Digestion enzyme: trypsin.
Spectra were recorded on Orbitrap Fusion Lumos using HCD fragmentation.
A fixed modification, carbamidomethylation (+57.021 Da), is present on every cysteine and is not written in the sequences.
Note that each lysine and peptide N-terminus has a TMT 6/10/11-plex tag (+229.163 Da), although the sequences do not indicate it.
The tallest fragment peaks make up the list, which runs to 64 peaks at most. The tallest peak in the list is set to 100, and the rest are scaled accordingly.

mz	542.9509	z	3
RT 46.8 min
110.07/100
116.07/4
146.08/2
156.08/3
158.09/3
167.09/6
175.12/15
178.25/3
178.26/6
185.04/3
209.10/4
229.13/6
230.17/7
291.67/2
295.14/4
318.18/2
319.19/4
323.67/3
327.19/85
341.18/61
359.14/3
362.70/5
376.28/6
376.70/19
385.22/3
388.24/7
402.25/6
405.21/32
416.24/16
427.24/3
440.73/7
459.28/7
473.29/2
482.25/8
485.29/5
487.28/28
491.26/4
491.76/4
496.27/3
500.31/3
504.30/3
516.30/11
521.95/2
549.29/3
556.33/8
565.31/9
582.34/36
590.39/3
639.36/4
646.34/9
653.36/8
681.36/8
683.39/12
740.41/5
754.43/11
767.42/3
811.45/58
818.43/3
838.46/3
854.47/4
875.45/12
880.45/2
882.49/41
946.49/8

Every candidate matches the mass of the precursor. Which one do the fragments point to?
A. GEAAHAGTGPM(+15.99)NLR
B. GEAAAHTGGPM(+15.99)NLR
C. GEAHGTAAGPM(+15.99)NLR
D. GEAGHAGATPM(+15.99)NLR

D - GEAGHAGATPM(+15.99)NLR.

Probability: 99%
Peak assignments: 110.07 [immonium H], 158.09 [y1-17], 175.12 [y1], 209.10 [int(HA)], 230.17 [cleaved tag], 291.67 [y5-64^2+], 323.67 [y5^2+], 341.18 [b5^2+], 359.14 [int(PM(+15.99)N)], 376.70 [b6^2+], 385.22 [y3-17], 388.24 [a2], 402.25 [y3], 405.21 [b7^2+], 416.24 [b2], 440.73 [b8^2+], 459.28 [a3], 482.25 [b9-18^2+], 485.29 [y4-64], 487.28 [b3], 491.26 [b9^2+], 491.76 [b9^2+ M+1], 549.29 [y4], 582.34 [y5-64], 646.34 [y5], 653.36 [a5], 681.36 [b5], 683.39 [y6-64], 754.43 [y7-64], 811.45 [y8-64], 818.43 [y7], 875.45 [y8], 880.45 [b8], 882.49 [y9-64], 946.49 [y9]